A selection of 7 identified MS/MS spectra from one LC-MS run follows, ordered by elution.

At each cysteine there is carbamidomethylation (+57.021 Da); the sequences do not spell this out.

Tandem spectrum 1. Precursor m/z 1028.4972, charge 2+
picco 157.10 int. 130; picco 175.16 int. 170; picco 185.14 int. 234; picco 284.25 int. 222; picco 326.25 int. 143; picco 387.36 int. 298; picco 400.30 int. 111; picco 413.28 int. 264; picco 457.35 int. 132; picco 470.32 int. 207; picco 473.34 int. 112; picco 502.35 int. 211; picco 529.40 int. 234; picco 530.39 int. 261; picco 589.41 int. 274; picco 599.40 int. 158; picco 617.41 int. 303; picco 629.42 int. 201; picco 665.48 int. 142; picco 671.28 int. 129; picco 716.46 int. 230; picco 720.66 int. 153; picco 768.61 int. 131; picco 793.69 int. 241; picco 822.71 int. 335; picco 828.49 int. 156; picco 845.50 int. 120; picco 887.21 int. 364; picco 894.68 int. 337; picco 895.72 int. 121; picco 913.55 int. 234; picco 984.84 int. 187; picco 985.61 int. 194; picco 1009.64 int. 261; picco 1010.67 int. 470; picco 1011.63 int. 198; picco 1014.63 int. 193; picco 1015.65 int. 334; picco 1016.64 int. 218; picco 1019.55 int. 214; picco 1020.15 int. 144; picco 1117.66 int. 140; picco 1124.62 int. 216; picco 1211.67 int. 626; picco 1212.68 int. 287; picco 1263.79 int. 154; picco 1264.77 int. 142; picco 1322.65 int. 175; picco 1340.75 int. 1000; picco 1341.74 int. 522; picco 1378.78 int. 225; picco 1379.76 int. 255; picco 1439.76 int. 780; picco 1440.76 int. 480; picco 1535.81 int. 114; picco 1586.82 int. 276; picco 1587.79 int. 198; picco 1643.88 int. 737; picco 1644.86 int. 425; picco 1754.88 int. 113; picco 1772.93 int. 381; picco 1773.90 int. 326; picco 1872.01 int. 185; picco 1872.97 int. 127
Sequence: SPVEGFVESDDTKYDVIR - 99%
Calculated mass: 2054.9797 Da; Precursor error: +0.1 ppm
Explained peaks: 157.10 [a2 or y1-18]; 175.16 [y1]; 185.14 [b2]; 284.25 [b3]; 387.36 [y3]; 413.28 [b4]; 470.32 [b5]; 502.35 [y4]; 589.41 [a6]; 599.40 [b6-18]; 617.41 [b6]; 665.48 [y5]; 716.46 [b7]; 720.66 [y12^2]; 793.69 [y6]; 822.71 [y14^2]; 828.49 [b8-17]; 845.50 [b8]; 887.21 [y15^2]; 894.68 [y7]; 895.72 [y7 13C]; 1009.64 [y8]; 1124.62 [y9]; 1211.67 [y10]; 1212.68 [y10 13C]; 1322.65 [y11-18]; 1340.75 [y11]; 1341.74 [y11 13C]; 1439.76 [y12]; 1440.76 [y12 13C]; 1586.82 [y13]; 1587.79 [y13 13C]; 1643.88 [y14]; 1644.86 [y14 13C]; 1754.88 [y15-18]; 1772.93 [y15]; 1773.90 [y15 13C]; 1872.01 [y16]; 1872.97 [y16 13C]

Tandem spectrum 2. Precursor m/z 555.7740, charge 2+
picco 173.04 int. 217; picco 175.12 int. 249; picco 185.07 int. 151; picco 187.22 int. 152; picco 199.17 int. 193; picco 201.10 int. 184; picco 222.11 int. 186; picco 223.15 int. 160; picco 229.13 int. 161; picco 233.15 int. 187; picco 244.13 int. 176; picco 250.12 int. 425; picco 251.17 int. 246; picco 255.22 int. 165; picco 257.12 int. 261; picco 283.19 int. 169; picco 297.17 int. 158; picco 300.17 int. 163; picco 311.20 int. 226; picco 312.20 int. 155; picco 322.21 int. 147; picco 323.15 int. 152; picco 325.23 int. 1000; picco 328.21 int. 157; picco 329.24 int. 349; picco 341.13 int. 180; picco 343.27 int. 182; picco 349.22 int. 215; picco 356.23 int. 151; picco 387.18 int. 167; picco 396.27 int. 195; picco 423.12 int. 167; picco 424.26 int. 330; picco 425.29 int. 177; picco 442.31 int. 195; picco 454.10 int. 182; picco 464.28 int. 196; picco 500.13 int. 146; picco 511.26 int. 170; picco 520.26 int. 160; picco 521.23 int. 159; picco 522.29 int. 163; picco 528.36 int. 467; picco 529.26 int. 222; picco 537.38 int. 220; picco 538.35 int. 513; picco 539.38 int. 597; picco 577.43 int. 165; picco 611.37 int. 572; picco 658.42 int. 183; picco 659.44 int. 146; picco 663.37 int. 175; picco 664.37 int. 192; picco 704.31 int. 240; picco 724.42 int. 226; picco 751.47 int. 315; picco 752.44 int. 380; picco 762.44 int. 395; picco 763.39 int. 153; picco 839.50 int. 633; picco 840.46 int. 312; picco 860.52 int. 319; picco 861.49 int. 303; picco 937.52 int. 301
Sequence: DGVDIFTSTR - 90%
Calculated mass: 1109.5353 Da; Precursor error: -1.7 ppm
Explained peaks: 173.04 [b2]; 175.12 [y1]; 244.13 [a3]; 387.18 [b4]; 464.28 [y4]; 611.37 [y5]; 724.42 [y6]; 839.50 [y7]; 840.46 [y7 13C]

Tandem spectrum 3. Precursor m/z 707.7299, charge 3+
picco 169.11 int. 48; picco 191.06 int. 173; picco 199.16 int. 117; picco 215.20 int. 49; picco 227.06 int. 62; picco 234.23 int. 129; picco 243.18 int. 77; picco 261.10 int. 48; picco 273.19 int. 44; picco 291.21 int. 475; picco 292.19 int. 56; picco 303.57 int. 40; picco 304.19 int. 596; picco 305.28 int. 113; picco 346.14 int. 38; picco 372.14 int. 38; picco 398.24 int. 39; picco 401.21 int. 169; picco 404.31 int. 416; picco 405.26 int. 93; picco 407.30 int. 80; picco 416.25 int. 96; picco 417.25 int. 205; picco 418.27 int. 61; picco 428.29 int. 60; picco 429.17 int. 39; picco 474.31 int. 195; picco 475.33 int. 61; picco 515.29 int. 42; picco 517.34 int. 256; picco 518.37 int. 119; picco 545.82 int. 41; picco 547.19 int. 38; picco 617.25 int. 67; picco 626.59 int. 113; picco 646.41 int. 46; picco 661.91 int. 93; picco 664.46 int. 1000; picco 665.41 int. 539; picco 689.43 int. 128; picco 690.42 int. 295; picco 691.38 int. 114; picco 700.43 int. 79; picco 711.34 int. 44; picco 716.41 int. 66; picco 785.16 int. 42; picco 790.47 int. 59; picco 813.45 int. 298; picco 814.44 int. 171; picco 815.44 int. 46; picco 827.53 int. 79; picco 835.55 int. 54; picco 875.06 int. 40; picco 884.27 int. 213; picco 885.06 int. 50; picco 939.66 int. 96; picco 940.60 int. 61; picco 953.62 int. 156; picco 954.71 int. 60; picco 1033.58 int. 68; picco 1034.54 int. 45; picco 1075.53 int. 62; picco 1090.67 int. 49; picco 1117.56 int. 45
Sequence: LIQPTFVTMHPVEISPLAK - 90%
Calculated mass: 2120.1704 Da; Precursor error: -1.2 ppm
Explained peaks: 199.16 [a2]; 227.06 [b2]; 428.29 [y4]; 515.29 [y5]; 545.82 [y10^2]; 661.91 [y12^2]; 700.43 [b6]; 711.34 [y13^2]; 785.16 [y14^2]; 835.55 [y15^2]; 884.27 [y16^2]; 953.62 [y9]; 954.71 [y9 13C]; 1090.67 [y10]

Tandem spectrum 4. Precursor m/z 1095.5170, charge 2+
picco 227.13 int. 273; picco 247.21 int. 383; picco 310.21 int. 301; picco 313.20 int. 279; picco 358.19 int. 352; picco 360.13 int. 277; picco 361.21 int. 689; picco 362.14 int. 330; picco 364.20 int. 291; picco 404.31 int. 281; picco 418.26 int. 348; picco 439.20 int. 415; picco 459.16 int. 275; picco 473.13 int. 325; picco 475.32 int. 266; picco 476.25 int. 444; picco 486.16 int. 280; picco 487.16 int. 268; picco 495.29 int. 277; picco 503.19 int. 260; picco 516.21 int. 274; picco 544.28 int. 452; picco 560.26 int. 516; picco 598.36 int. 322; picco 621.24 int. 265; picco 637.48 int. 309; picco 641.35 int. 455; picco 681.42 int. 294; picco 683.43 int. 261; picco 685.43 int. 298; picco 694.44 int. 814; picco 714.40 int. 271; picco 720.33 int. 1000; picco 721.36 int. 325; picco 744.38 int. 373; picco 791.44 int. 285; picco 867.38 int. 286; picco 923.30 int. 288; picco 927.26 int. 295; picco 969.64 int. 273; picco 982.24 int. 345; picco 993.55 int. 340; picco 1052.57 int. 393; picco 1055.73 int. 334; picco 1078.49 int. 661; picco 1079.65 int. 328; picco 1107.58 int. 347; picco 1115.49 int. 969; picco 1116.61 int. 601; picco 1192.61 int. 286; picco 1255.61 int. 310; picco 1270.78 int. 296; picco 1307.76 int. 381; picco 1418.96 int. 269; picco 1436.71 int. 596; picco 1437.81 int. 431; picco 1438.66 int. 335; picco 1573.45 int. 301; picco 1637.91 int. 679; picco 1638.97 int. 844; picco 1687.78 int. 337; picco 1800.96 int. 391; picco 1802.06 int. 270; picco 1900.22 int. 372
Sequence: GGYTDFIEAENGEIALAEYK - 90%
Calculated mass: 2189.0164 Da; Precursor error: +1.4 ppm
Explained peaks: 310.21 [y2]; 361.21 [b4-18]; 439.20 [y3]; 476.25 [b5-18]; 641.35 [b6]; 694.44 [y6]; 993.55 [y9]; 1107.58 [y10]; 1307.76 [y12]; 1436.71 [y13]; 1437.81 [y13 13C]

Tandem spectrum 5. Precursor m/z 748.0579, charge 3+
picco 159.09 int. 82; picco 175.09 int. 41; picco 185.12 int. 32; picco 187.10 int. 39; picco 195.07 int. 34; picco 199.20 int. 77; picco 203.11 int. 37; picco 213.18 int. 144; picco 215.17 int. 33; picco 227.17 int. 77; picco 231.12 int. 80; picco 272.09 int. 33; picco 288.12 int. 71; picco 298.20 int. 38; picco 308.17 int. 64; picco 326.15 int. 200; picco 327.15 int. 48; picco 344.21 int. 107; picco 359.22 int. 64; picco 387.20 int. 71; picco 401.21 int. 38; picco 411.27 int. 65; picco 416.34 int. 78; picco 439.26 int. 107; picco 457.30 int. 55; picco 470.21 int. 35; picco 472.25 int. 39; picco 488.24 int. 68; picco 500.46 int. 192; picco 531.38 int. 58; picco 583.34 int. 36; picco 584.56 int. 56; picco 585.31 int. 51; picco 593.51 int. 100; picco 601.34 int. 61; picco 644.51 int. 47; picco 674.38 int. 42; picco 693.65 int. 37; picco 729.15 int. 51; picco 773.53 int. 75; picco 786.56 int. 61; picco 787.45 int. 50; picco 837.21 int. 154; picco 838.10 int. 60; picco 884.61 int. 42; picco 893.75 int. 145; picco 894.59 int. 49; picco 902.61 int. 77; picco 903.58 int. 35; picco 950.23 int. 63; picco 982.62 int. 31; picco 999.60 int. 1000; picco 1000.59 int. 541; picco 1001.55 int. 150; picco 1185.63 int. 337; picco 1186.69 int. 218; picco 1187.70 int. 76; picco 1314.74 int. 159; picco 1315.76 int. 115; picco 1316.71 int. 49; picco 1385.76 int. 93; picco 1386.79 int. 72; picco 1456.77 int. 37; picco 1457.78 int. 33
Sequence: ETIILTDAAEWPEEIDLKR - 99%
Calculated mass: 2241.1529 Da; Precursor error: -0.4 ppm
Explained peaks: 159.09 [imm(W)]; 175.09 [y1]; 203.11 [a2]; 213.18 [b2-18]; 231.12 [b2]; 326.15 [b3-18]; 344.21 [b3]; 416.34 [y3]; 439.26 [b4-18 or y10^3]; 457.30 [b4]; 500.46 [y8^2]; 531.38 [y4]; 593.51 [y9^2]; 644.51 [y5]; 693.65 [y11^2]; 729.15 [y12^2]; 773.53 [y6]; 837.21 [y14^2]; 893.75 [y15^2]; 902.61 [y7]; 903.58 [y7 13C]; 950.23 [y16^2]; 982.62 [y8-17]; 999.60 [y8]; 1000.59 [y8 13C]; 1185.63 [y9]; 1186.69 [y9 13C]; 1314.74 [y10]; 1315.76 [y10 13C]; 1385.76 [y11]; 1386.79 [y11 13C]; 1456.77 [y12]; 1457.78 [y12 13C]

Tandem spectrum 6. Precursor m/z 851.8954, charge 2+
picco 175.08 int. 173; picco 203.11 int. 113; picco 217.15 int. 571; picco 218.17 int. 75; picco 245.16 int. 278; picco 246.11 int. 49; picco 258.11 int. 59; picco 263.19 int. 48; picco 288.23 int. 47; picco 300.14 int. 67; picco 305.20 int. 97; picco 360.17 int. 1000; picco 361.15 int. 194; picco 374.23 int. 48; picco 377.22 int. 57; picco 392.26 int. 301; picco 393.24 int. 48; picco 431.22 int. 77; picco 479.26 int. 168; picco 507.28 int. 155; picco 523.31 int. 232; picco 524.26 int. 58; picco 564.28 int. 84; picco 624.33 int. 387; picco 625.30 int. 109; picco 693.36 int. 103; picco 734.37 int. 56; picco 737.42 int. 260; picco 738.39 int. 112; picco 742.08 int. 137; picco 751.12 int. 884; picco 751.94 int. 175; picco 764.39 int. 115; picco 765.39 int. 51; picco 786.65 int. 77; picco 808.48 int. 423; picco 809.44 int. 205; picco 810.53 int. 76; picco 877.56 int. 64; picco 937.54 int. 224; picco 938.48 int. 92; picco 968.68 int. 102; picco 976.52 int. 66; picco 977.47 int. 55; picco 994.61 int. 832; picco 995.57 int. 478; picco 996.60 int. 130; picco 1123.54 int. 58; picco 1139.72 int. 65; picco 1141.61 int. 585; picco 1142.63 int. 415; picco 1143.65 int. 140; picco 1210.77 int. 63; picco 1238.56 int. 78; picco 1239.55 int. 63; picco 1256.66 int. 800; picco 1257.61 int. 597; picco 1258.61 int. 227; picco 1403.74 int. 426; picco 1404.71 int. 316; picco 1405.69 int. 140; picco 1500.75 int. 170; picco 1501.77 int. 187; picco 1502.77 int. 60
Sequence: MAPFDFGEALTMSGTK - 99%
Calculated mass: 1701.7742 Da; Precursor error: +1.2 ppm
Explained peaks: 175.08 [a2]; 203.11 [b2]; 288.23 [y3-17]; 300.14 [b3]; 305.20 [y3]; 374.23 [y4-18]; 392.26 [y4]; 393.24 [y4 13C]; 523.31 [y5]; 524.26 [y5 13C]; 624.33 [y6]; 625.30 [y6 13C]; 693.36 [y13-18^2]; 737.42 [y7]; 742.08 [y14-18^2]; 751.12 [y14^2]; 786.65 [y15^2]; 808.48 [y8]; 809.44 [y8 13C]; 937.54 [y9]; 938.48 [y9 13C]; 976.52 [y10-18]; 994.61 [y10]; 995.57 [y10 13C]; 1123.54 [y11-18]; 1141.61 [y11]; 1142.63 [y11 13C]; 1238.56 [y12-18]; 1256.66 [y12]; 1257.61 [y12 13C]; 1403.74 [y13]; 1404.71 [y13 13C]; 1500.75 [y14]; 1501.77 [y14 13C]

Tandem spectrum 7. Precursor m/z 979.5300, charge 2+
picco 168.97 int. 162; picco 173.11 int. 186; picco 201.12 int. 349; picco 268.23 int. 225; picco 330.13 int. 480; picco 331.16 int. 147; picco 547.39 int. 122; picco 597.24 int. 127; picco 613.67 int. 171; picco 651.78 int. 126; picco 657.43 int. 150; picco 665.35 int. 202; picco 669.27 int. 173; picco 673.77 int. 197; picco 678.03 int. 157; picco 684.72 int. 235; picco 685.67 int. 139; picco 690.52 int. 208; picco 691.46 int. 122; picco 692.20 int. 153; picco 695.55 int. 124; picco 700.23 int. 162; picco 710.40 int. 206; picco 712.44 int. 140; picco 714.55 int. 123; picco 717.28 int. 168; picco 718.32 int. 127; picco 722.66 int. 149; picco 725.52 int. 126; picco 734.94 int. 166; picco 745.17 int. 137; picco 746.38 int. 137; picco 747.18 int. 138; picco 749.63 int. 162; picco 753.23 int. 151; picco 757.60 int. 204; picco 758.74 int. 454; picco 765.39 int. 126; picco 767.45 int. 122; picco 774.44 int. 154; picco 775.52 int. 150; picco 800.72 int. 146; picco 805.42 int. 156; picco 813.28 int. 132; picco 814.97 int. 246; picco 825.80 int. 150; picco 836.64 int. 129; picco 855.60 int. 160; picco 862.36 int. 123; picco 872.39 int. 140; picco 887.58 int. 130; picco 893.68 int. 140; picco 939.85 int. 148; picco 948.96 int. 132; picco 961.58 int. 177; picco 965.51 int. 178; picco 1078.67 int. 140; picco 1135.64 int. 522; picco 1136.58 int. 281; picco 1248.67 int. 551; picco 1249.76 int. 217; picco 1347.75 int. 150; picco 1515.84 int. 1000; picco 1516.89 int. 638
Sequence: SLEIPAVLGLCDITETVK - 99%
Calculated mass: 1957.0442 Da; Precursor error: +0.6 ppm
Explained peaks: 173.11 [a2]; 201.12 [b2]; 330.13 [b3]; 690.52 [y6]; 691.46 [y6 13C]; 710.40 [b7]; 758.74 [y14^2]; 805.42 [y7]; 814.97 [y15^2]; 965.51 [y8]; 1078.67 [y9]; 1135.64 [y10]; 1136.58 [y10 13C]; 1248.67 [y11]; 1249.76 [y11 13C]; 1347.75 [y12]; 1515.84 [y14]; 1516.89 [y14 13C]

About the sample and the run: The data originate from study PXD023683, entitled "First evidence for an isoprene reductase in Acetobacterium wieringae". Experimental condition: organism: enrichment culture (Acetobacterium wieringae and Comamonas sp.); material: cells; medium: H2/bicarbonate minimal medium; treatment: isoprene; time: 10 days. Proteins were cut into peptides with trypsin. MS2 spectra: HCD, acquired on Orbitrap Fusion Lumos. Fragment tolerance: 0.5 m/z.